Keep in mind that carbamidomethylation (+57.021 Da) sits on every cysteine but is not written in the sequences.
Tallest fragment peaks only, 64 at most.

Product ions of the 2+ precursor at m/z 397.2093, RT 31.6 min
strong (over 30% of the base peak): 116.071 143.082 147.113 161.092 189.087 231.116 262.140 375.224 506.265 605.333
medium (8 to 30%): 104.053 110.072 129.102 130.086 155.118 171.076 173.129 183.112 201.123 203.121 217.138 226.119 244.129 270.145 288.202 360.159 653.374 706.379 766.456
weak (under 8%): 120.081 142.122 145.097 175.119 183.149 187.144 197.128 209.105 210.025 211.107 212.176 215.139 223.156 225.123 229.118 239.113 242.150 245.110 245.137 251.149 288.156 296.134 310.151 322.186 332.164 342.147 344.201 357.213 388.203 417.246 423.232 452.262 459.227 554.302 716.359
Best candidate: STVMLDK - about even; else STVMDLK - less likely
The peaks leave doubt about the order of one residue pair.
Observed mass: 792.404 Da
Explained peaks, assuming the first:
506.27: y4
262.14: y2
605.33: y5
375.22: y3
161.09: a2
147.11: y1
189.09: b2
231.12: internal VM
129.10: y1-H2O
203.12: internal VM-CO
173.13: internal TV-CO
270.15: b3-H2O
130.09: y1-NH3
171.08: b2-H2O
360.16: internal MLD
244.13: y2-H2O
104.05: imm M
183.11: internal TV-H2O
706.38: y6
201.12: internal TV
459.23: internal VMLD
388.20: precursor-H2O^2
357.21: y3-H2O
245.11: y2-NH3
344.20: internal VML
332.16: internal TVM
288.16: b3
229.12: internal LD
Likely interfering peptide: ITAHLVHELR, charge 3, m/z 396.90; its peaks: y1 175.12, b2 215.14, y2 288.20, y3 417.25, b4 423.23, y4 554.30, y5 653.37, y6 766.46

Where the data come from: Protease for the digest: trypsin. Instrument and fragmentation method: Q Exactive, HCD.